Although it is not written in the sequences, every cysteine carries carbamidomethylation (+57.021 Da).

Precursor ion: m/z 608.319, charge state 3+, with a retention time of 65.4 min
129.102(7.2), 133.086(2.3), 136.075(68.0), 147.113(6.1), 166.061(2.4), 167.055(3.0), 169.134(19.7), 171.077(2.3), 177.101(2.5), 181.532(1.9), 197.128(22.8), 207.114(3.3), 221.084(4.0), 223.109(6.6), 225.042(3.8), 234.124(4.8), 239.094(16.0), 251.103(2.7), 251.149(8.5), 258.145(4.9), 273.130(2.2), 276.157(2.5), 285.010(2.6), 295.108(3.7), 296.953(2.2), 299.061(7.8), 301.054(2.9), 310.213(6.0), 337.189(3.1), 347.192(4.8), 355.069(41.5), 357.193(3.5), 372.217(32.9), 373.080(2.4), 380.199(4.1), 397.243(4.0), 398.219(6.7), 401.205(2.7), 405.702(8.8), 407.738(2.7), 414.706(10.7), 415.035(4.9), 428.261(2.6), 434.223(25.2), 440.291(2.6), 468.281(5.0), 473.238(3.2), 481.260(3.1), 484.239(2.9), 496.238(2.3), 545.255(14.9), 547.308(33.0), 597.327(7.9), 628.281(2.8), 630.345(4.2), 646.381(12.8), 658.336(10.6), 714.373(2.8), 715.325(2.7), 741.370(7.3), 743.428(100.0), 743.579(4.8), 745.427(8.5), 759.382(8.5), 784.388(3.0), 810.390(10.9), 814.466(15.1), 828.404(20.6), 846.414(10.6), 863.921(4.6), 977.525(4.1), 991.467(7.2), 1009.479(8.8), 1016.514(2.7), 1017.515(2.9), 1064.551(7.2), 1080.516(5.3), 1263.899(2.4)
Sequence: IHFM(+15.99)LTSYAPVISAEK (0.99)
PTMs: oxidation on M4
Monoisotopic mass: 1821.9335 Da
Intensity explained: 74%
Bond coverage: 14 of 15
Protein match: Tubulin alpha chain (CAUS1442_LOCUS9479, A0A6T6GA52)
Protein positions: 185-200
Marked peaks: 147.113: y1 | 276.157: y2 | 347.192: y3 | 434.223: y4 | 547.308: y5 | 646.381: y6 | 743.428: y7 | 372.217: y7 2+ | 814.466: y8 | 407.738: y8 2+ | 977.525: y9 | 1064.551: y10 | 251.149: b2 | 398.219: b3 | 545.255: b4 | 273.130: b4 2+ | 658.336: b5 | 759.382: b6 | 380.199: b6 2+ | 846.414: b7 | 1009.479: b8 | 1080.516: b9 | 129.102: y1-H2O | 258.145: y2-H2O | 741.370: b6-H2O | 828.404: b7-H2O | 414.706: b7-H2O 2+ | 991.467: b8-H2O | 496.238: b8-H2O 2+ | 1016.514: b9-CH4SO | 630.345: a5 | 169.134: int. PV-CO | 197.128: int. PV | 223.109: int. SY-CO | 251.103: int. SY | 310.213: int. PVI | 397.243: int. PVIS | 401.205: int. ISAE | 468.281: int. PVISA | 597.327: int. PVISAE | 136.075: imm(Y) | 1017.515: b9-CH4SO 13C

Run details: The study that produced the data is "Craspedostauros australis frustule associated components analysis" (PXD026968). The sample was sourced from Craspedostauros australis. Sample details: material: frustule (cell wall) extract. Protein digestion was performed with trypsin. Measurements were performed with Q Exactive HF as the instrument.